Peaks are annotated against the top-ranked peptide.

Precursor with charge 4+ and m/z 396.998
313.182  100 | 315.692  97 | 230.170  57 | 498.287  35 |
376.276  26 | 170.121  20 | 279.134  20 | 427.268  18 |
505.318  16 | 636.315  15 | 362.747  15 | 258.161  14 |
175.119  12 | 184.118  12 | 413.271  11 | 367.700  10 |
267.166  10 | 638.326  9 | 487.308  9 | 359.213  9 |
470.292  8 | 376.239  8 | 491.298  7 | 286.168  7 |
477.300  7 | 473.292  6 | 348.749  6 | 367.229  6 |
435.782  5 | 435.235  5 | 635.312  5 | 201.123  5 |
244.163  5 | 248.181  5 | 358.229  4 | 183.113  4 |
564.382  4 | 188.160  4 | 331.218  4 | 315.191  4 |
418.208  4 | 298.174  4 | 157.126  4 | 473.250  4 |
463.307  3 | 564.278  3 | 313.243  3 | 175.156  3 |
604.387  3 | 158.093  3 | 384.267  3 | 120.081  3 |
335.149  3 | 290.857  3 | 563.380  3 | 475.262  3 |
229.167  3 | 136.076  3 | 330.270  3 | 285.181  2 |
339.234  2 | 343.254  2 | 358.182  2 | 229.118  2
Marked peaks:
- 376.276: y1 +K[+229.1629]
- 505.318: y2 +E
- 604.387: y3 +V
- 367.229: b1 +[+229.1629]-H
- 184.118: b1^2
- 362.747: b2^2 +K[+229.1629]
- 427.268: b3^2 +E
- 285.181: b3^3
- 491.298: b4^2 +Q
- 487.308: y2-H2O
- 339.234: a1
- 230.170: whole tag
Peptide call: [+229.1629]-HK[+229.1629]EQVEK[+229.1629] (0.99)
Mods: a TMT 6/10/11-plex tag on the N-terminus, a TMT 6/10/11-plex tag on K2 and a TMT 6/10/11-plex tag on K7; Formula: C62[13C]12H124N15[15N]3O19; Explained intensity: 25%; Backbone bonds with an ion: 6 of 6; Protein: ELKS/Rab6-interacting/CAST family member 1 (Erc1, Q99MI1); Organism: Mus musculus; Precursor neutral mass: 1583.963 Da; Order not shown by the fragments: none

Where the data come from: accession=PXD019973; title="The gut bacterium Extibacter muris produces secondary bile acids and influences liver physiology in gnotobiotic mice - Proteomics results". The sample under study is from Mus musculus. Conditions of this sample: material: liver. Proteolysis: trypsin. Mass spectrometer: Q Exactive HF.